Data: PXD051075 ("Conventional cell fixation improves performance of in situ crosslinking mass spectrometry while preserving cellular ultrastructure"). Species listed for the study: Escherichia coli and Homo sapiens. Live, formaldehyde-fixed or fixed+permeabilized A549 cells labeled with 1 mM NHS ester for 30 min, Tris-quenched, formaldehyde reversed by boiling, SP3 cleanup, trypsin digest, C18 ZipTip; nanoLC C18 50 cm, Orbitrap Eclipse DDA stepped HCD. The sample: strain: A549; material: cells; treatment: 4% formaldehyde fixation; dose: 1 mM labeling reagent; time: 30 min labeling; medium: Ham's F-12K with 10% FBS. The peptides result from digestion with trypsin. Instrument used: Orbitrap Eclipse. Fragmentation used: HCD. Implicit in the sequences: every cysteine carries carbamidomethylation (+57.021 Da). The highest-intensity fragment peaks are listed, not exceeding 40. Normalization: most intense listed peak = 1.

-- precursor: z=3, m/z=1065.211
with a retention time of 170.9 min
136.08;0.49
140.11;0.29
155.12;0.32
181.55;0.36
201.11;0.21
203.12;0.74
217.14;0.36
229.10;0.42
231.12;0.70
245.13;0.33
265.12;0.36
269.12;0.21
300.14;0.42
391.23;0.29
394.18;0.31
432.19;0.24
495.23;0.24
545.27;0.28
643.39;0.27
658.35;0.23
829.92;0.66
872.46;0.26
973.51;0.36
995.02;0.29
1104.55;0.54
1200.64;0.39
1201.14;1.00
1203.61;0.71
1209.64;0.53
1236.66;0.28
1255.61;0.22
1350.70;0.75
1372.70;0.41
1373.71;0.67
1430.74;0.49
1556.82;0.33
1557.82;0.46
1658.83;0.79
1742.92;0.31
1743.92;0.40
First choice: VMYTPMAPGNYLISVK(+56.03)YGGPNHIVGSPFK
Estimated confidence: possible, 40%
Other possibilities: another sequence or form - possible, 60%
Fragment annotation: 136.08 immonium Y, 203.12 a2, 231.12 b2, 269.12 int(PGN), 300.14 int(PMA), 391.23 y3, 394.18 b3, 432.19 int(PGNY), 495.23 b4, 545.27 int(PGNYL), 658.35 int(PGNYLI), 1200.64 y22++, 1201.14 y22++ M+1, 1209.64 y12, 1372.70 y13, 1373.71 y13 M+1, 1556.82 y14, 1557.82 y14 M+1, 1742.92 y16, 1743.92 y16 M+1